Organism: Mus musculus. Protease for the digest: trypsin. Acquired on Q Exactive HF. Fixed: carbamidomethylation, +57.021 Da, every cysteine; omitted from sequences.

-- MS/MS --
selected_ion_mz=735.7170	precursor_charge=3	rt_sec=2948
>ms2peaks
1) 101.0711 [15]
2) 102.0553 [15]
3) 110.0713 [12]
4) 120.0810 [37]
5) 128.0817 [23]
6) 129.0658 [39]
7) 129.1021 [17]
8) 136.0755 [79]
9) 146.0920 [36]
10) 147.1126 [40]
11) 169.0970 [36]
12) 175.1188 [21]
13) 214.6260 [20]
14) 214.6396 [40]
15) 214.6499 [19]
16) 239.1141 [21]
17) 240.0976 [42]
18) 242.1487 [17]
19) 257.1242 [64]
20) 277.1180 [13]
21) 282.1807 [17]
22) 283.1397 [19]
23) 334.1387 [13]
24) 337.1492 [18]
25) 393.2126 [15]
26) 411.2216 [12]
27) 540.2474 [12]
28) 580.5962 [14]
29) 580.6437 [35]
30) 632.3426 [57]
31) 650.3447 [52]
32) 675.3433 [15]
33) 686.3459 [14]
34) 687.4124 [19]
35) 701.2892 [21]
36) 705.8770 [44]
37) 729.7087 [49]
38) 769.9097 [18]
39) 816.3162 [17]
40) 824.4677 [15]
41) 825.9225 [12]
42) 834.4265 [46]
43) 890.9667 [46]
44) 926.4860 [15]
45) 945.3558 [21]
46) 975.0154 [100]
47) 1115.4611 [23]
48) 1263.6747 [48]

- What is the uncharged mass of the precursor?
  (m/z − 1.00728) × 3 = 2204.129 Da.

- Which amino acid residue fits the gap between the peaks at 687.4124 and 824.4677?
  Difference 137.0553, in line with histidine (H) (residue mass 137.0589).

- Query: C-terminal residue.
  The residue is arginine (R).

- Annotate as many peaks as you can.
  y1	175.1188
y6	687.4124
y7	824.4677
y12	1263.6747
y12^2	632.3426
y13^2	705.8770
y14^2	769.9097
y15^2	834.4265
y16^2	890.9667
y17^2	926.4860
y18^2	975.0154
y18^3	650.3447
b2	257.1242
b2-H2O	239.1141
b2-NH3	240.0976
b3-NH3	337.1492
a1	101.0711
precursor-H2O^3	729.7087
internal-PA	169.0970
internal-PAL	282.1807
internal-PALE	411.2216
internal-PALEQF	686.3459
imm. E	102.0553
imm. H	110.0713
imm. F	120.0810

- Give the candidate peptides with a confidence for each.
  {"QQPALEQFPEAAAHSTPVKR": "99%"}